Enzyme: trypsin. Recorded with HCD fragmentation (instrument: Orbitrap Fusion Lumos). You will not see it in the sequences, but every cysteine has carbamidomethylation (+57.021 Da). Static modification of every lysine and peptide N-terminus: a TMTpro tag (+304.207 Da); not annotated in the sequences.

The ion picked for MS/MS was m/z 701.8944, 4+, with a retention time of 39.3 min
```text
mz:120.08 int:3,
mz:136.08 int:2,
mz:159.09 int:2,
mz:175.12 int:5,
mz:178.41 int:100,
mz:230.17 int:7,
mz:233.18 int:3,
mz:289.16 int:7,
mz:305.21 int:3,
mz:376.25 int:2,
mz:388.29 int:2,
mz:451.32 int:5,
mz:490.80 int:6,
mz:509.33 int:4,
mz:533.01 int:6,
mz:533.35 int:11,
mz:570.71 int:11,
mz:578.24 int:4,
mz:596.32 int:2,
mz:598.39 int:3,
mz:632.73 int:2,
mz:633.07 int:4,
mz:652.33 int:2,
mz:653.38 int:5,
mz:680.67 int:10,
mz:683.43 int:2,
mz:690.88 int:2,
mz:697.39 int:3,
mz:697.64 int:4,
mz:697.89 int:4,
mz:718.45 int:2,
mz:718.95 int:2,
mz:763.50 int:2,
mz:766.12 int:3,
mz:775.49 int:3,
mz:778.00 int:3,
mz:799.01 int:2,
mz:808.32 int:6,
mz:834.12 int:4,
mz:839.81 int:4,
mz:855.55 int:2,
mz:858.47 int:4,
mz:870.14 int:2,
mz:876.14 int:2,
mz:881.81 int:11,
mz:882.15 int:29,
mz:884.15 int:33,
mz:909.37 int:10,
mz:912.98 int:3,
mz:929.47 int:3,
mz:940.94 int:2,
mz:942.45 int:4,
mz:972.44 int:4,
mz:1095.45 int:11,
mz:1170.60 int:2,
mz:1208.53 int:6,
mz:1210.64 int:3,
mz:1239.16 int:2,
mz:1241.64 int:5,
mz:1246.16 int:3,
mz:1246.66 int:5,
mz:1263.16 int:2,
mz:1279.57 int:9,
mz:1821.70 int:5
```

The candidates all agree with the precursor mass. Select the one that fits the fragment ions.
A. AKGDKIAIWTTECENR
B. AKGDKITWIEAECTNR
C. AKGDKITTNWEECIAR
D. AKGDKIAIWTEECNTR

Option A, AKGDKIAIWTTECENR.

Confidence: confident, 99%
Ion assignments: y(1) = 175.12, y(2) = 289.16, y(4) = 578.24, y(6) = 808.32, y(7) = 909.37, y(8) = 1095.45, y(9) = 1208.53, y(10) = 1279.57, y(12)++ = 912.98, b(1) = 376.25, b(4)++ = 490.80, b(6)++ = 763.50, b(6)+++ = 509.33, b(7)++ = 799.01, b(7)+++ = 533.01, b(8)++ = 855.55, b(8)+++ = 570.71, b(9)+++ = 632.73, p-H2O++++ = 697.39, p-NH3++++ = 697.64, Imm-W = 159.09, tag ion = 305.21, b(7)+++ isotope = 533.35, b(9)+++ isotope = 633.07, p-NH3++++ isotope = 697.89